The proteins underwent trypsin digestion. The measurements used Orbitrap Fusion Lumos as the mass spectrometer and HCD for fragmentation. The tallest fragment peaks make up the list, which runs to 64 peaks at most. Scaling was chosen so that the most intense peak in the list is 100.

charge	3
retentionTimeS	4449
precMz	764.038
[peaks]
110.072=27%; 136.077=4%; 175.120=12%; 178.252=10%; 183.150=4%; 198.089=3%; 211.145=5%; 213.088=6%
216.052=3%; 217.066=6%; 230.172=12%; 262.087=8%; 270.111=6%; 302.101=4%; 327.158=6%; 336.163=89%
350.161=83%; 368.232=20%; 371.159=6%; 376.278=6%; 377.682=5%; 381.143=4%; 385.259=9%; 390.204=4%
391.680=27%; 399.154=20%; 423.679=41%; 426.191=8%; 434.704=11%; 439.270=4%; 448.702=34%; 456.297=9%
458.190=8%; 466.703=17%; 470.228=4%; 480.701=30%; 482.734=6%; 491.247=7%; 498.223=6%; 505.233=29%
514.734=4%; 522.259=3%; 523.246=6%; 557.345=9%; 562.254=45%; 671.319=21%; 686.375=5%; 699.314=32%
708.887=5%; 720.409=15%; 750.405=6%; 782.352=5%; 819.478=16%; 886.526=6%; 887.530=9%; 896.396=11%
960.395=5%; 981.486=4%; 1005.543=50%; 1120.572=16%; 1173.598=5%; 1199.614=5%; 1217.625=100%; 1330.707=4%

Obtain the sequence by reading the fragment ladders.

Neutral mass 2289.092 Da (precursor m/z 764.038, 3+).

The y series is read from the C-terminus and starts from water plus a proton (19.018):
y1 175.120: +156.102 = R
y3 385.259: +210.139 = a gap that could be L/I + P
y4 456.297: +71.038 = A
y5 557.345: +101.048 = T
y6 720.409: +163.064 = Y
y7 819.478: +99.069 = V
y? 1005.543: +186.065 = a gap that could be W, or A + D, or E + G
y? 1120.572: +115.029 = D
y? 1217.625: +97.053 = P
y? 1330.707: +113.082 = L/I
Mass difference, last y ion to MH+: 959.39 = a gap, not read here

b series (read from the N-terminus; start 1.007, a proton):
b1 390.204: +389.197 = C(+57.02) with the terminal +229.16
b2 505.233: +115.029 = D
b3 562.254: +57.021 = G
b4 699.314: +137.060 = H
b6 960.395: +261.081 = a gap that could be C(+57.02) + T, or M(+15.99) + N

Putting the steps together: [TMT6plex]-C[Carbamidomethyl]DGH<261.081>LPD<186.065>VYTA<210.139>R. This is not a full sequence. Read L as L or I.

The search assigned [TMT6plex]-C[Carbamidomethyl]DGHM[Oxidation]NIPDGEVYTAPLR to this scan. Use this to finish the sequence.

M[Oxidation]N accounts for the 261.081 gap (calc. 261.078).
GE accounts for the 186.065 gap (calc. 186.064).
PL accounts for the 210.139 gap (calc. 210.137).
Whole peptide: calculated 2289.072 Da, measured 2289.092.

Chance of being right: 99%
Peak assignments:
1217.625	y11
350.161	b4(2+)
1005.543	y9
562.254	b3
423.679	b5(2+)
699.314	b4
480.701	b6(2+)
505.233	b2
110.072	imm. H
671.319	a4
368.232	y3-17
399.154	int PDGE
819.478	y7
1120.572	y10
720.409	y6
175.120	y1
230.172	intact tag
896.396	b6-64
385.259	y3
557.345	y5
456.297	y4
262.087	int M[Oxidation]N
270.111	int PDG
498.223	int PDGEV
213.088	int PD
960.395	b6
1199.614	y11-18
782.352	b5-64
211.145	int IP
390.204	b1
183.150	int IP-28
439.270	y4-17
136.077	imm. Y
302.101	int DGE
1330.707	y12